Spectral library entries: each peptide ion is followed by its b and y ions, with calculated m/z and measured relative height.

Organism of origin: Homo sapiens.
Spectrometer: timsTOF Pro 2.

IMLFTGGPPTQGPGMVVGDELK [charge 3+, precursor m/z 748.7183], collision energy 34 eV
> 870.435 100 = y18++
> 817.428 94 = b8
> 1044.539 82 = y10
> 522.773 76 = y10++
> 561.288 72 = y5
> 660.356 70 = y6
> 759.425 64 = y7
> 1101.561 55 = y11
> 791.401 54 = y16++
> 819.911 52 = y17++
> 505.284 50 = b4
> 1200.608 47 = b12
> 720.375 41 = b7
> 358.216 34 = b3
> 890.465 34 = y8
> 1143.587 31 = b11
> 1330.667 24 = y13
> 947.487 12 = y9

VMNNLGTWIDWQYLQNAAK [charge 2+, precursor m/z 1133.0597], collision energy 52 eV
> 459.202 100 = b4
> 644.373 97 = y6
> 1349.685 62 = y11
> 935.495 57 = y8
> 629.308 49 = b6
> 572.286 47 = b5
> 1029.519 47 = b9
> 345.159 45 = b3
> 403.230 43 = y4
> 1121.574 37 = y9
> 1535.764 33 = y12
> 531.289 29 = y5
> 1236.601 26 = y10
> 807.436 19 = y7

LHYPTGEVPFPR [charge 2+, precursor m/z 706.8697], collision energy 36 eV
> 999.526 100 = y9
> 801.425 76 = y7
> 902.473 54 = y8
> 414.214 46 = b3
> 615.361 34 = y5
> 1162.589 33 = y10

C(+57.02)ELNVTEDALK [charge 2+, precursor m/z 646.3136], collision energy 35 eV
> 889.463 100 = y8
> 676.351 95 = y6
> 290.081 42 = b2
> 446.261 42 = y4
> 403.165 38 = b3
> 331.234 35 = y3
> 260.197 34 = y2
> 517.208 32 = b4
> 846.366 30 = b7
> 575.304 26 = y5
> 775.420 25 = y7
> 616.276 22 = b5
> 1002.547 21 = y9
> 717.324 12 = b6

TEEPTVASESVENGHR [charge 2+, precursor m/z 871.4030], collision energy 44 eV
> 798.385 100 = y7
> 1014.460 87 = y9
> 657.309 53 = b6
> 1382.666 31 = y13
> 1085.497 17 = y10

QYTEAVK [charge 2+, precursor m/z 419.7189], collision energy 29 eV
> 547.309 100 = y5
> 446.261 92 = y4
> 317.218 83 = y3
> 246.181 79 = y2
> 593.257 78 = b5
> 710.372 25 = y6

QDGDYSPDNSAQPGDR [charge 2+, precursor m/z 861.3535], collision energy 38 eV
> 444.220 100 = y4
> 301.114 66 = b3
> 1143.503 65 = y11
> 730.348 58 = y7
> 1056.470 57 = y10
> 666.237 48 = b6
> 416.141 46 = b4
> 579.205 39 = b5
> 844.391 28 = y8
> 1150.428 28 = b11
> 878.316 26 = b8
> 1278.487 24 = b12
> 1478.614 23 = y14
> 959.418 13 = y9

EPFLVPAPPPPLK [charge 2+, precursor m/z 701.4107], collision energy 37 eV
> 816.498 100 = y8
> 648.408 66 = y6
> 260.197 42 = y2
> 586.324 35 = b5
> 487.255 28 = b4
> 357.250 26 = y3
> 1142.625 24 = b11
> 374.171 22 = b3
> 454.302 22 = y4
> 1028.650 21 = y10
> 551.355 21 = y5
> 915.566 16 = y9
> 1045.572 16 = b10
> 754.413 13 = b7
> 683.376 8 = b6
> 719.445 4 = y7

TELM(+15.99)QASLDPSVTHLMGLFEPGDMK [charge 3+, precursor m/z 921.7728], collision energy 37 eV
> 690.313 100 = b6
> 993.987 62 = y18++
> 497.239 60 = y9++
> 763.861 55 = b14++
> 1124.511 50 = y10
> 936.450 46 = y8
> 491.217 45 = b4
> 1210.568 45 = y22++
> 738.355 44 = y13++
> 777.345 44 = b7
> 993.471 44 = y9
> 1037.503 44 = y19++
> 619.276 41 = b5
> 1073.021 39 = y20++
> 890.429 39 = b8
> 344.182 38 = b3
> 547.254 37 = y5
> 1137.051 36 = y21++
> 1005.456 35 = b9
> 879.931 34 = y16++
> 937.445 26 = y17++
> 1109.032 25 = b20++
> 823.365 24 = y7
> 1237.596 18 = y11

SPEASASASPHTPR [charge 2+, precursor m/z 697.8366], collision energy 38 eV
> 923.469 100 = y9
> 472.204 79 = b5
> 272.172 62 = y2
> 385.172 43 = b4
> 373.219 43 = y3
> 1010.501 42 = y10
> 1081.538 41 = y11
> 765.400 39 = y7
> 852.432 39 = y8
> 314.135 36 = b3
> 607.331 35 = y5
> 1022.454 32 = b11
> 1210.581 26 = y12
> 543.241 21 = b6
> 701.310 15 = b8

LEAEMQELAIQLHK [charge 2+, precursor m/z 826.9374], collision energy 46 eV
> 443.214 100 = b4
> 314.171 57 = b3
> 525.314 40 = y4
> 951.562 36 = y8
> 284.172 34 = y2
> 1210.661 31 = y10
> 638.398 27 = y5
> 831.355 27 = b7
> 397.256 24 = y3
> 1339.704 22 = y11
> 709.436 22 = y6
> 822.520 17 = y7
> 944.439 16 = b8
> 1015.477 16 = b9
> 574.254 15 = b5
> 1256.619 10 = b11
> 702.313 3 = b6
> 1079.621 3 = y9

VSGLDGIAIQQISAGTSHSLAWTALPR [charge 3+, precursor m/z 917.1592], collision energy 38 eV
> 1097.069 100 = b22++
> 1019.047 91 = y19++
> 529.262 53 = b6
> 698.870 49 = y13++
> 1197.132 45 = y23++
> 557.341 45 = y5
> 743.420 45 = y6
> 898.476 43 = y17++
> 777.905 42 = y15++
> 244.129 38 = b3
> 962.505 36 = y18++
> 1054.566 35 = y20++
> 814.457 34 = y7
> 826.467 34 = b9
> 734.389 33 = y14++
> 1139.619 32 = y22++
> 472.240 29 = b5
> 954.525 25 = b10
> 713.383 21 = b8
> 642.346 16 = b7

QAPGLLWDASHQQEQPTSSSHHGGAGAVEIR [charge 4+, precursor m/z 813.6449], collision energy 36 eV
> 781.887 100 = y16++
> 595.805 60 = y12++
> 588.793 56 = b11++
> 715.410 53 = y7
> 1107.026 48 = y21++
> 772.431 47 = y8
> 910.438 45 = y18++
> 580.345 45 = b6
> 845.916 44 = y17++
> 467.261 41 = b5
> 974.467 40 = y19++
> 200.103 39 = b2
> 829.453 32 = y9
> 682.837 31 = y14++
> 1190.603 22 = y12
> 483.759 19 = y10++
> 516.314 16 = y4
> 966.512 3 = y10